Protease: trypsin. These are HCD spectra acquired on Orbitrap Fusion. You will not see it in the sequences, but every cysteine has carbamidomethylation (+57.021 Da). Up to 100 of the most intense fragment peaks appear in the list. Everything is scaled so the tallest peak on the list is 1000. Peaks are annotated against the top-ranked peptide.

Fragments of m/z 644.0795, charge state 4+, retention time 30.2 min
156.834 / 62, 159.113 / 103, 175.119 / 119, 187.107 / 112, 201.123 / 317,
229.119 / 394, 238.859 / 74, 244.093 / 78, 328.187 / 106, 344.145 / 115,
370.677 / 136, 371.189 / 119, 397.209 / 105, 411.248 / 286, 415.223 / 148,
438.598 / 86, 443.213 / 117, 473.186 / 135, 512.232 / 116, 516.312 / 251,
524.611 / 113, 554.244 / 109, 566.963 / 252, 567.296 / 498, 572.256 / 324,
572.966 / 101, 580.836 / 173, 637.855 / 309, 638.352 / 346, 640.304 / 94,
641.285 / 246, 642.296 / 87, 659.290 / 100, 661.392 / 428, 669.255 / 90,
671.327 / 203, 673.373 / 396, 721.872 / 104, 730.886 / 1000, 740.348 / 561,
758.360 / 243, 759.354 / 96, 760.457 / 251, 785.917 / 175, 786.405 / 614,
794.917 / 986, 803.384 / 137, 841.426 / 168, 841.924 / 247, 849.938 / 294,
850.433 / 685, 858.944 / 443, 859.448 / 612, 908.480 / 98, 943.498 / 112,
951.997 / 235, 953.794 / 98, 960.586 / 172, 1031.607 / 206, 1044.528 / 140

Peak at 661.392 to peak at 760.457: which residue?
The step is 99.065; valine (V) has residue mass 99.068 and matches it.

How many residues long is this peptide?
Peptide length = 23 residues.

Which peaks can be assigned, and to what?
159.113 internal VS-CO | 175.119 y1 | 187.107 internal VS | 201.123 a2 | 229.119 b2 | 244.093 internal QD | 328.187 b3 | 344.145 internal VED | 411.248 y3 | 443.213 internal VEDV | 473.186 internal EVED | 516.312 y9^2+ | 554.244 b5-H2O | 572.256 b5 | 572.966 y15^3+ | 580.836 y10^2+ | 637.855 y11^2+ | 638.352 y11^2+ M+1 | 661.392 y5 | 671.327 b6 | 673.373 y12^2+ | 721.872 y13-H2O^2+ | 730.886 y13^2+ | 740.348 b7-H2O | 758.360 b7 | 760.457 y6 | 785.917 y14-H2O^2+ | 786.405 y14-NH3^2+ | 794.917 y14^2+ | 849.938 y15-H2O^2+ | 850.433 y15-NH3^2+ | 858.944 y15^2+ | 859.448 y15^2+ M+1 | 908.480 y16^2+ | 951.997 y17^2+ | 960.586 y8 | 1031.607 y9

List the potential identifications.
{"VEVEDVSVQQDANEASLVHIHVR": 0.99}